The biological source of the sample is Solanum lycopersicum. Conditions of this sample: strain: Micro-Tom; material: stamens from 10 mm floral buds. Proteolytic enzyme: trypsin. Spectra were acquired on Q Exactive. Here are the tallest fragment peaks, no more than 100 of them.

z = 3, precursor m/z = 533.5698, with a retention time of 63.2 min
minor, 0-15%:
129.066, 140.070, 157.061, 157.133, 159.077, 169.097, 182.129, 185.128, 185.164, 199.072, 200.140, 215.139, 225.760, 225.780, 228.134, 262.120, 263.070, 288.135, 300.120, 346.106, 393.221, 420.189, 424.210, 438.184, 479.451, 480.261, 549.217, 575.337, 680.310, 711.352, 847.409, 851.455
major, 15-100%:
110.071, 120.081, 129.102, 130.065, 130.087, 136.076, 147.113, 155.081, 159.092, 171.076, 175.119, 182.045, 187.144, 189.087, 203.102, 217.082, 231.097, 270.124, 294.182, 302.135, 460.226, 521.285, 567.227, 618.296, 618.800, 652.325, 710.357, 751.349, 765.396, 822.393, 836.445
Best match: TDM(ox)PGSFHTEWFK
How sure: 0.99
Other contenders: n/a
Mods: oxidation on M3
Precursor error: +0.3 ppm
Matched intensity: 35%
Backbone bonds with an ion: 7 of 12
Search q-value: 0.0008
Measured neutral mass: 1597.688 Da
Stretches of unproven order: T1-D2, P4-F7, T9-E10
Fragment assignments: {"120.081": "imm. F", "129.102": "y1-H2O", "147.113": "y1", "130.087": "y1-NH3", "110.071": "imm. H", "710.357": "y5", "618.800": "y10(2+) M+1", "159.092": "imm. W", "217.082": "b2", "189.087": "a2", "294.182": "y2", "618.296": "y10(2+)", "847.409": "y6", "346.106": "b3-H2O", "199.072": "b2-H2O", "480.261": "y3", "424.210": "y6(2+)", "300.120": "b3-CH4SO"}